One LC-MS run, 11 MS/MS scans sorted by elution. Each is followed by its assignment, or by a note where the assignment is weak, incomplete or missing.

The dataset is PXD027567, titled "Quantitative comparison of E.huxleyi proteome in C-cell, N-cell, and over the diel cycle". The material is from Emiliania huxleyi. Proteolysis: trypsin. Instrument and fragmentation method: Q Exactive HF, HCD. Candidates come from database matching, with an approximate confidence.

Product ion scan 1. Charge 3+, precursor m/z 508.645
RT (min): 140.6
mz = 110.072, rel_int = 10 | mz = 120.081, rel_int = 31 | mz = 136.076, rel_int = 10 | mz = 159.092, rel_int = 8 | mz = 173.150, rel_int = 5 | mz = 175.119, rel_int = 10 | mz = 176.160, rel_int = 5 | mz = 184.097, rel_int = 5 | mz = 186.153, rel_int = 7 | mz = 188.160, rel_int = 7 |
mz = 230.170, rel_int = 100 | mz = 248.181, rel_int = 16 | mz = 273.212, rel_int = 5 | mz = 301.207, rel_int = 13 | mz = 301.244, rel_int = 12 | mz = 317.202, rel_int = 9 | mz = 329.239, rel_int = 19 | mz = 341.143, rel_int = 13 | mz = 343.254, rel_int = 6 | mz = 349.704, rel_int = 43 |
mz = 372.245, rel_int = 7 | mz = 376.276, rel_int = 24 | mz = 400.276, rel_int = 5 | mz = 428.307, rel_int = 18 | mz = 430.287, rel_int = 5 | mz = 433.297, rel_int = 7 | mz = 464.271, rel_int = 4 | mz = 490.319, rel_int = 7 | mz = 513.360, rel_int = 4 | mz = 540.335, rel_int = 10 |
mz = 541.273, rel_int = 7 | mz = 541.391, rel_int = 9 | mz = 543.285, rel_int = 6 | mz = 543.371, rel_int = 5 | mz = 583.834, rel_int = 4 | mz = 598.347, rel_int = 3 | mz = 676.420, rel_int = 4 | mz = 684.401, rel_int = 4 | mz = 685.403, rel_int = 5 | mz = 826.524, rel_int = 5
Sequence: [TMT6plex]-VVIIGDSGVGK[TMT6plex], carrying a sodium ion in place of a proton (+21.982 Da) at an undetermined site
P(correct): 85%
Explained peaks:
230.170 → cleaved tag
376.276 → y1
329.239 → b1
428.307 → b2
301.244 → a1
541.391 → b3
433.297 → y2
676.420 → y5
598.347 → y10++

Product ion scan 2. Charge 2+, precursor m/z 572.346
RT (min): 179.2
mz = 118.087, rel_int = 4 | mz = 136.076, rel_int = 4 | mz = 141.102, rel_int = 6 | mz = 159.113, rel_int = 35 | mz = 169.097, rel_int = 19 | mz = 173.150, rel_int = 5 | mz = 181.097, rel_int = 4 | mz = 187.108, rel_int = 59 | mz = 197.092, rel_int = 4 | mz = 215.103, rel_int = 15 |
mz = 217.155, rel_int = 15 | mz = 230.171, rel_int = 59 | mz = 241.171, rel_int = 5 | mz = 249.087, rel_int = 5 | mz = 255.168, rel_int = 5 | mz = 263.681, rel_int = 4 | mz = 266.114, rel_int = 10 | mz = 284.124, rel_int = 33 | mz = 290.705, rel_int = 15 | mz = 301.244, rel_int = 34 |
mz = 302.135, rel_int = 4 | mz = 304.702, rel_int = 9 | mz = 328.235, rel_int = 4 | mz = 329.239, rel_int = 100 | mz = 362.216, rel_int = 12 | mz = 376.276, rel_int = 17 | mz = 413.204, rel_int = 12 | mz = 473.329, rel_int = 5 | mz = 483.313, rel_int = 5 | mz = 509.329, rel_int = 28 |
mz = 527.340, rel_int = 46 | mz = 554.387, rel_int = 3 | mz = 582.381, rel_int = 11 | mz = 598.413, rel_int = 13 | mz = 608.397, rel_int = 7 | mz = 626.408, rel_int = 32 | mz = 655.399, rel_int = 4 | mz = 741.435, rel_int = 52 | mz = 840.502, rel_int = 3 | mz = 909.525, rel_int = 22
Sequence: [TMT6plex]-VPTVDVSVV
P(correct): 99%
Explained peaks:
329.239 → b1
187.108 → internal VS
230.171 → cleaved tag
741.435 → b5
527.340 → b3
159.113 → internal VS-CO
301.244 → a1
284.124 → internal DVS-H2O
626.408 → b4
509.329 → b3-H2O
909.525 → b7-H2O
169.097 → internal VS-H2O
217.155 → y2
215.103 → internal VD
598.413 → a4
413.204 → internal PTVD
608.397 → b4-H2O
118.087 → y1
302.135 → internal DVS
840.502 → b6

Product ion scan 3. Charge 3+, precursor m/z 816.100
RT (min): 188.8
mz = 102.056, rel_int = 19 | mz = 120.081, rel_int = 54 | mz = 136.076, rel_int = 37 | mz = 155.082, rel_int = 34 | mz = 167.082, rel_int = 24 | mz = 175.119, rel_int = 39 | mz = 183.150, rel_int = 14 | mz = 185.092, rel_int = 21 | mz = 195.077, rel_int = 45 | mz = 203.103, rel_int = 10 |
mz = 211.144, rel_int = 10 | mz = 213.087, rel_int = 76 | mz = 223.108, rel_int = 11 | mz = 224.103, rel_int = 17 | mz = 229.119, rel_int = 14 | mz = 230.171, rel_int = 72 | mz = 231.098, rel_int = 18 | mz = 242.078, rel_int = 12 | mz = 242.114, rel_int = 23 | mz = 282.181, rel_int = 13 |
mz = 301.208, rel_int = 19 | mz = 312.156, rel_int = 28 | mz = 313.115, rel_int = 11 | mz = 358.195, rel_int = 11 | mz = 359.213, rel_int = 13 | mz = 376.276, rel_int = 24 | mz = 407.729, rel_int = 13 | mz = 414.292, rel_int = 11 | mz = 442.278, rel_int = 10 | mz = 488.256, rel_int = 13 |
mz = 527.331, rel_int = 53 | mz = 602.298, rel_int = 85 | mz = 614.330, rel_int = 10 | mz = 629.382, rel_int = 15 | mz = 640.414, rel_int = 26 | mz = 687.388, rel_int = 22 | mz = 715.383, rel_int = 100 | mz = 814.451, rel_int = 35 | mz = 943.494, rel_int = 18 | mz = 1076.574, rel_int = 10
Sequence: [TMT6plex]-EENIVETEVPGSYELPLAAR at M+1
P(correct): 99%
Explained peaks:
715.383 → b4
602.298 → b3
230.171 → cleaved tag
527.331 → y5
175.119 → y1
136.076 → imm(Y)
814.451 → b5
640.414 → y6
242.114 → internal PGS
687.388 → a4
102.056 → imm(E)
943.494 → b6
224.103 → internal PGS-H2O
488.256 → b2
282.181 → internal PLA
359.213 → b1
1076.574 → y10

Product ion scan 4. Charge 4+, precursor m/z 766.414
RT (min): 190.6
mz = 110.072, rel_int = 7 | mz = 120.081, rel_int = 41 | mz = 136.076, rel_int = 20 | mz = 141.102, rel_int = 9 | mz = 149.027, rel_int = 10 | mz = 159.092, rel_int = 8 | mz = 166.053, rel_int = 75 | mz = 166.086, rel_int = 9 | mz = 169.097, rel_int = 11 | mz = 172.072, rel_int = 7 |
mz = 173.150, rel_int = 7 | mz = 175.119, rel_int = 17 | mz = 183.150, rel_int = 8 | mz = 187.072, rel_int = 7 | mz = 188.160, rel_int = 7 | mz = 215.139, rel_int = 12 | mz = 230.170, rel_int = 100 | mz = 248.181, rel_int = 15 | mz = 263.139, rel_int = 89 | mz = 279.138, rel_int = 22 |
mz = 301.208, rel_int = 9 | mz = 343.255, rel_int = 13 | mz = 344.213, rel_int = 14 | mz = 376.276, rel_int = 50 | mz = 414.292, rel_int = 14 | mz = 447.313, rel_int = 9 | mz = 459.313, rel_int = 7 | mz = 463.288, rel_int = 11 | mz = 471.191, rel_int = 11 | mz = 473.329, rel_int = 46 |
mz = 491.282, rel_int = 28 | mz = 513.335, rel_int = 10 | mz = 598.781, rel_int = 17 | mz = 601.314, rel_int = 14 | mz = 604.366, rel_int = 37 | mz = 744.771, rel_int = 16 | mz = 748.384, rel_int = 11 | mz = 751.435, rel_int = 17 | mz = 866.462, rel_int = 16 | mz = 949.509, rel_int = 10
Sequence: [TMT6plex]-ADANFYGGNGIVGSQAPLGAGIAFAHK[TMT6plex] at M+1
P(correct): 60%
Explained peaks:
230.170 → cleaved tag
376.276 → y1
120.081 → imm(F)
136.076 → imm(Y)
601.314 → b4
748.384 → b5
513.335 → y2
301.208 → b1
110.072 → imm(H)

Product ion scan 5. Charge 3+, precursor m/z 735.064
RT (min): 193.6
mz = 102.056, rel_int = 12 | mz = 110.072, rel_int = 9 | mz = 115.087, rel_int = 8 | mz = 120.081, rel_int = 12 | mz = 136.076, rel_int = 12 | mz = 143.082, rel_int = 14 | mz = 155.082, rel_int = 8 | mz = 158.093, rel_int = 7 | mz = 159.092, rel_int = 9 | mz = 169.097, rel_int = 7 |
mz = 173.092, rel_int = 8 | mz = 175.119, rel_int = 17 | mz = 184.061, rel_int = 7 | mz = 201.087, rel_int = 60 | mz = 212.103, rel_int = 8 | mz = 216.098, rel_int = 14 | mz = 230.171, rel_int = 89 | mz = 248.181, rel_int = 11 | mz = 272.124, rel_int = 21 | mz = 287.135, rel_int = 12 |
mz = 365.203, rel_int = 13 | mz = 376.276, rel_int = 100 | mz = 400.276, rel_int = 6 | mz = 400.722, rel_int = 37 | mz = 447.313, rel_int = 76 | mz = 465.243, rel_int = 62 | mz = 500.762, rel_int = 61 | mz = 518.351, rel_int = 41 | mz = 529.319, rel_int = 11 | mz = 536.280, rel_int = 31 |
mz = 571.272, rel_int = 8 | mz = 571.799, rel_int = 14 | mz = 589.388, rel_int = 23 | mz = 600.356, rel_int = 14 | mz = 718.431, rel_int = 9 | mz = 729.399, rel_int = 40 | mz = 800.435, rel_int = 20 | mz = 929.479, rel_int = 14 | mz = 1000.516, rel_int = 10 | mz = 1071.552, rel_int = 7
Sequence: [TMT6plex]-VAEAEAEAAAEAAAEAAAK[TMT6plex] at M+1
P(correct): 99%
Explained peaks:
376.276 → y1
230.171 → cleaved tag
447.313 → y2
518.351 → y3
729.399 → b5
589.388 → y4
272.124 → internal AEA
800.435 → b6
600.356 → b4
929.479 → b7
102.056 → imm(E)
529.319 → b3
1000.516 → b8
718.431 → y5
1071.552 → b9
400.276 → b2

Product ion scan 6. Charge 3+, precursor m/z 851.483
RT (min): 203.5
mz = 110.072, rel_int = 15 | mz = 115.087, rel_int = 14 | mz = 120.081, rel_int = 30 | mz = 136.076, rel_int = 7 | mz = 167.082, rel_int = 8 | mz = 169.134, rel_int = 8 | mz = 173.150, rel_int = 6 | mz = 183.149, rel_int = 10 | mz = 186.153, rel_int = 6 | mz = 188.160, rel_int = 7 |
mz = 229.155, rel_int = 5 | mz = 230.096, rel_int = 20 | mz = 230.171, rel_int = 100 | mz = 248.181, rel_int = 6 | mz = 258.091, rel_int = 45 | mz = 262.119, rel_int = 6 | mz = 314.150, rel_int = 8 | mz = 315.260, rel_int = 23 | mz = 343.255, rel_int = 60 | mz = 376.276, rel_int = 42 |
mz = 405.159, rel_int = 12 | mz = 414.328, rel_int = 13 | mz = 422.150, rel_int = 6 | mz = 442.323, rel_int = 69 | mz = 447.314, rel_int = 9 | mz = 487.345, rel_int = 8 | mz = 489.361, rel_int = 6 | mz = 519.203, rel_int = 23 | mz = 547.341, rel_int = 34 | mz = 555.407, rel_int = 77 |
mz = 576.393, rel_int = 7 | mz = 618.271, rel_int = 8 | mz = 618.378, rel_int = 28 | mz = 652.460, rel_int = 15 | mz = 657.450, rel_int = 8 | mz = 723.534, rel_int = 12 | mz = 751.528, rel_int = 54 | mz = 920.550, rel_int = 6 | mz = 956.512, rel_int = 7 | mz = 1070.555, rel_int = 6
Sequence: [TMT6plex]-LVLPVPC[Carbamidomethyl]FNVINGGSHAGNK[TMT6plex] at M+1
P(correct): 99%
Explained peaks:
230.171 → cleaved tag
555.407 → b3
442.323 → b2
343.255 → b1
751.528 → b5
258.091 → internal PC[Carbamidomethyl]
376.276 → y1
547.341 → y3
120.081 → imm(F)
618.378 → y4
519.203 → internal PC[Carbamidomethyl]FN
315.260 → a1
230.096 → internal PC[Carbamidomethyl]-CO
110.072 → imm(H)
652.460 → b4
414.328 → a2
723.534 → a5
405.159 → internal PC[Carbamidomethyl]F
618.271 → internal PC[Carbamidomethyl]FNV
956.512 → y8
422.150 → internal C[Carbamidomethyl]FN
262.119 → internal FN
1070.555 → y9

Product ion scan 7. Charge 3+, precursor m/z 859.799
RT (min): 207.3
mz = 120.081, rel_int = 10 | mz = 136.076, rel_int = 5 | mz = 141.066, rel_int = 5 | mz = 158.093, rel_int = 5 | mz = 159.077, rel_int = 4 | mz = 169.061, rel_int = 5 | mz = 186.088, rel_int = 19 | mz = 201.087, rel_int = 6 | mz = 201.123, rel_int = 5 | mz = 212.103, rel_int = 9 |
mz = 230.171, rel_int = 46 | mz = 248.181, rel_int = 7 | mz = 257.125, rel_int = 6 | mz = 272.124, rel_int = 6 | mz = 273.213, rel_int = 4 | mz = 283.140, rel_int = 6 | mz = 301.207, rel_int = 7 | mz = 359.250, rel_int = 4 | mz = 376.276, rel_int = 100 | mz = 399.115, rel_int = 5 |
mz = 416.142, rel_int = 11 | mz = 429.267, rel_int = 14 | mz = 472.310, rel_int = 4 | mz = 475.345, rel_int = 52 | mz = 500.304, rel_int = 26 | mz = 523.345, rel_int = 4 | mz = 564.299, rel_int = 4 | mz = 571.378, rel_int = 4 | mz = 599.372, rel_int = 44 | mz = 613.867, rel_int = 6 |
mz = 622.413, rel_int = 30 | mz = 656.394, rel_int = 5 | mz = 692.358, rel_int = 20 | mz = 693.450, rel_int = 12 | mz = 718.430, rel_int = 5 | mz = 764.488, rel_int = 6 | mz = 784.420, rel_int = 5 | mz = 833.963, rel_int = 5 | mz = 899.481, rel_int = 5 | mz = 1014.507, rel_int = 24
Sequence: [TMT6plex]-AQAVGQDDLANAASAAEAAFVK[TMT6plex] at M+1
P(correct): 99%
Explained peaks:
376.276 → y1
475.345 → y2
230.171 → cleaved tag
599.372 → b4
622.413 → y3
500.304 → b3
1014.507 → b8
186.088 → internal GQ
429.267 → b2
693.450 → y4
416.142 → internal GQDD
120.081 → imm(F)
301.207 → b1
257.125 → internal ANA
272.124 → internal AAE
764.488 → y5
201.087 → internal AE
656.394 → b5
899.481 → b7
141.066 → internal AS-H2O
158.093 → internal GQ-CO
159.077 → internal AS
472.310 → a3
273.213 → a1
571.378 → a4
359.250 → y1-NH3

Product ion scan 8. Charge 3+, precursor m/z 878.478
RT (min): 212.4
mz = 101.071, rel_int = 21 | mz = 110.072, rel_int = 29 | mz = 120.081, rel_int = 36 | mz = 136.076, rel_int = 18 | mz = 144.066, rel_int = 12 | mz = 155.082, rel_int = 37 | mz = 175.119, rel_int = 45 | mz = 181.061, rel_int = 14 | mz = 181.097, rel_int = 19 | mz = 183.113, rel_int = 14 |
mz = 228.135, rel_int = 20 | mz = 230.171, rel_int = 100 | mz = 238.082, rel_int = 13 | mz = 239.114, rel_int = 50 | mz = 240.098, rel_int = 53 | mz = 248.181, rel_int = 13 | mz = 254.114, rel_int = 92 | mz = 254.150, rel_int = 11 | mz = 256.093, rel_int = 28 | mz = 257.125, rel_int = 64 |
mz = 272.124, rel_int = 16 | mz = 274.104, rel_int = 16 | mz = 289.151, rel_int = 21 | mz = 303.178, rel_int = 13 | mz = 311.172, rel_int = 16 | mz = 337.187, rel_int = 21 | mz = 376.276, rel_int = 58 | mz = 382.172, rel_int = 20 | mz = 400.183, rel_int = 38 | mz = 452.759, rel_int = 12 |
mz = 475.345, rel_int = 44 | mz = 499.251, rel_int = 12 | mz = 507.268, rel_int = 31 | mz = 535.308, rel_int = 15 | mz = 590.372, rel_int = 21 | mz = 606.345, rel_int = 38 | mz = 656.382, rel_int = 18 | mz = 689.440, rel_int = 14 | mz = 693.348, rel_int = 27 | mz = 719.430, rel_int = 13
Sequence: [TMT6plex]-TM[Oxidation]LELLNQLDGFDAHVDVK[TMT6plex] at M+1
P(correct): 50%
Explained peaks:
230.171 → cleaved tag
376.276 → y1
475.345 → y2
120.081 → imm(F)
110.072 → imm(H)
101.071 → imm(Q)
590.372 → y3
656.382 → b4-CH4SO
689.440 → y4

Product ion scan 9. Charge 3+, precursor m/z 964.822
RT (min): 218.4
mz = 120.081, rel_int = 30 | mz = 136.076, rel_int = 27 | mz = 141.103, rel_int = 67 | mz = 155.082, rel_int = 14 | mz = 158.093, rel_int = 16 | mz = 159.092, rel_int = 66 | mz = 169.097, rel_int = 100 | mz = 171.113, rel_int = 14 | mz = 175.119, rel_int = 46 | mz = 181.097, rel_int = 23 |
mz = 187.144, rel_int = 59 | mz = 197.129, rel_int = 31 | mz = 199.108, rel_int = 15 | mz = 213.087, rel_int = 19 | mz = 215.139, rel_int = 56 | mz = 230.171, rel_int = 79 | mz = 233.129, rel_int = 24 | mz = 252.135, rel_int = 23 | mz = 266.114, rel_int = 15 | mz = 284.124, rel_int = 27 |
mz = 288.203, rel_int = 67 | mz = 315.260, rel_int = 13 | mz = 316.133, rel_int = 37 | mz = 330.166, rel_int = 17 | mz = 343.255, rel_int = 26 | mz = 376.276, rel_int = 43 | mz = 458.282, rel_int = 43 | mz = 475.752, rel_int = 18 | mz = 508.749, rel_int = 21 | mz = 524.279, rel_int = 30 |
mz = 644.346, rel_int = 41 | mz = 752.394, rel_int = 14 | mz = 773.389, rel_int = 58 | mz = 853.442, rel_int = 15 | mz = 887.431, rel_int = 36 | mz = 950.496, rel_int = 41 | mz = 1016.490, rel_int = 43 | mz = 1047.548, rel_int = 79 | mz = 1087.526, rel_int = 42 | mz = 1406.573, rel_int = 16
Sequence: [TMT6plex]-LDGEEWGAITLDPAM[Oxidation]PPTATYELR at M+1
P(correct): 95%
Explained peaks:
169.097 → internal PA
1047.548 → y9
230.171 → cleaved tag
288.203 → y2
141.103 → internal PA-CO
159.092 → imm(W)
187.144 → internal IT-CO
773.389 → b5
215.139 → internal IT
175.119 → y1
1016.490 → b7
458.282 → b2
1087.526 → b8
644.346 → b4
950.496 → y8
316.133 → internal PAM[Oxidation]
197.129 → internal IT-H2O
524.279 → y9++
284.124 → internal DPA
136.076 → imm(Y)
343.255 → b1
181.097 → internal PT-H2O
213.087 → internal DP
475.752 → y8++
330.166 → internal TLD
158.093 → y1-NH3
853.442 → y7
199.108 → internal PT
171.113 → internal PT-CO
752.394 → y6
315.260 → a1

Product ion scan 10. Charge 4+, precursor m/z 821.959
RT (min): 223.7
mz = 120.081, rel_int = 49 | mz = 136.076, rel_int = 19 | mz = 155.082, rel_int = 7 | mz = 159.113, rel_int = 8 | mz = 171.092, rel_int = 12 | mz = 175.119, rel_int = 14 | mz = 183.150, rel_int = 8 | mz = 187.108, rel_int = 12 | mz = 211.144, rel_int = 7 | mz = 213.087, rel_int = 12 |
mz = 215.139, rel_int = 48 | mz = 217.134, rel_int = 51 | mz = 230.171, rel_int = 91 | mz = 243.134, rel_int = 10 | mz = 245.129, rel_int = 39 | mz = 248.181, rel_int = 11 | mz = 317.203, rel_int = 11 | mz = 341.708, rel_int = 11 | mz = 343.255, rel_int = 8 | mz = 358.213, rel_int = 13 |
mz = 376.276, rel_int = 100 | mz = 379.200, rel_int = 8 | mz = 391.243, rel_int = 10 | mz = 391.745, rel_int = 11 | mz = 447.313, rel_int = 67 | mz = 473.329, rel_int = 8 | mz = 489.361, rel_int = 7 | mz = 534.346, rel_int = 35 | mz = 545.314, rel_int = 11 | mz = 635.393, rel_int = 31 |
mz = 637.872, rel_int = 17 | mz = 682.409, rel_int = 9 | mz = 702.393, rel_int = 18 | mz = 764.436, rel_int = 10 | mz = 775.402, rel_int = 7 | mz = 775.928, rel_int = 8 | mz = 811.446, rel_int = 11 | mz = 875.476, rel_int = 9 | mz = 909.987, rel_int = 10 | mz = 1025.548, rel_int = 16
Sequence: [TMT6plex]-SVETEAAK[TMT6plex]EFAQSVNIPFLETSAK[TMT6plex] at M+1
P(correct): 99%
Explained peaks:
376.276 → y1
230.171 → cleaved tag
447.313 → y2
217.134 → internal PF-CO
120.081 → imm(F)
215.139 → internal LE-CO
245.129 → internal PF
534.346 → y3
635.393 → y4
702.393 → b9++
637.872 → b8++
1025.548 → b15++
358.213 → internal IPF
187.108 → internal SV
811.446 → b11++
545.314 → b3
317.203 → b1
764.436 → y5
909.987 → b13-H2O++
243.134 → internal LE
875.476 → b12++
183.150 → internal IP-CO
775.928 → b10++
159.113 → internal SV-CO
211.144 → internal IP
775.402 → b5

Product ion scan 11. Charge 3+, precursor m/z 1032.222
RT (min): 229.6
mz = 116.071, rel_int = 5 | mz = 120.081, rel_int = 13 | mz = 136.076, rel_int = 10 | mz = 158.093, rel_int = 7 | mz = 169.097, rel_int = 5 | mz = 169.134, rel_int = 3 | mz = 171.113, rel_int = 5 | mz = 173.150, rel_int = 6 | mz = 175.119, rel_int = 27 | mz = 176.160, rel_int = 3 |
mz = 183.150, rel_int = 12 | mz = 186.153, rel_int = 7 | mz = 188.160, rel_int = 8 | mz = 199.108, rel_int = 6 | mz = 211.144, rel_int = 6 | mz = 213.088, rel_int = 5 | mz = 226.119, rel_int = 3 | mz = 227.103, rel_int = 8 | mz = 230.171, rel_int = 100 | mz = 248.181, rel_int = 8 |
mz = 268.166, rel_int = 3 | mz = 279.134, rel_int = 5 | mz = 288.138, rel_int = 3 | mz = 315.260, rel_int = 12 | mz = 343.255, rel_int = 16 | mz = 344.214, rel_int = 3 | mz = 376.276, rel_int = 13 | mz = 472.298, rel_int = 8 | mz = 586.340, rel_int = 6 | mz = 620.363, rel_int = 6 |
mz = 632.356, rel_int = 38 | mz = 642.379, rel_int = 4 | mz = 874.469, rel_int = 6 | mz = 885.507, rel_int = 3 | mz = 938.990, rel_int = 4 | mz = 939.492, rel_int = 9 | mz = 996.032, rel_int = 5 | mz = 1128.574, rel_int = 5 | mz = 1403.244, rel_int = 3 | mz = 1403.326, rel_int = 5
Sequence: [TMT6plex]-IENQEGLDK[TMT6plex]FDEILAATDGVMVAR at M+2
P(correct): 90%
Explained peaks:
230.171 → cleaved tag
632.356 → y6
175.119 → y1
343.255 → b1
120.081 → imm(F)
315.260 → a1
939.492 → b12++ isotope
472.298 → b2
158.093 → y1-NH3
874.469 → b11++
586.340 → b3
620.363 → internal DK[TMT6plex]F
1128.574 → b8
938.990 → b12++
288.138 → internal GVM